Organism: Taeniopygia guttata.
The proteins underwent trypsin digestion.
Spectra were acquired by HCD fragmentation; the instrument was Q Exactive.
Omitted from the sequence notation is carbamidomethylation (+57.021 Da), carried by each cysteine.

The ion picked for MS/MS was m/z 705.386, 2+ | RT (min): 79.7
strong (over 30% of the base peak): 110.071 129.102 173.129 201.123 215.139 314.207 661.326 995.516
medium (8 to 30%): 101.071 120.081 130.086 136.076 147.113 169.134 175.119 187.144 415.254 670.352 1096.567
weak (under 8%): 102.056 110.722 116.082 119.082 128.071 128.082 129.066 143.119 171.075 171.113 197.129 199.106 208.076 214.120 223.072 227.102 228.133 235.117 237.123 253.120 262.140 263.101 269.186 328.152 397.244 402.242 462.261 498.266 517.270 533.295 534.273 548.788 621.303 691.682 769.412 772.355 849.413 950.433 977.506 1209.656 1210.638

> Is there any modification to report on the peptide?
None.

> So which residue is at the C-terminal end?
K, lysine.

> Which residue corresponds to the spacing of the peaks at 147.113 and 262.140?
They sit 115.027 apart, and that matches aspartate (D) (residue mass 115.027).

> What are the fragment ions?
y1+ 147.113; y2+ 262.140; y4+ 462.261; y5+ 533.295; y6+ 670.352; y7+ 769.412; y9+ 995.516; y9++ 498.266; y10+ 1096.567; y10++ 548.788; y11+ 1209.656; b2+ 201.123; b3+ 314.207; b4+ 415.254; y1-H2O+ 129.102; y1-NH3+ 130.086; y9-H2O+ 977.506; b4-H2O+ 397.244; a2+ 173.129; int. TP-CO 171.113; int. LT-CO 187.144; int. LT-H2O 197.129; int. TP 199.106; int. LT 215.139; int. PE 227.102; int. TPE 328.152; int. PEVHAS 621.303; immonium E 102.056; immonium H 110.071

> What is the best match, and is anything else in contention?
{"SLLTPEVHASLDK": "99%"}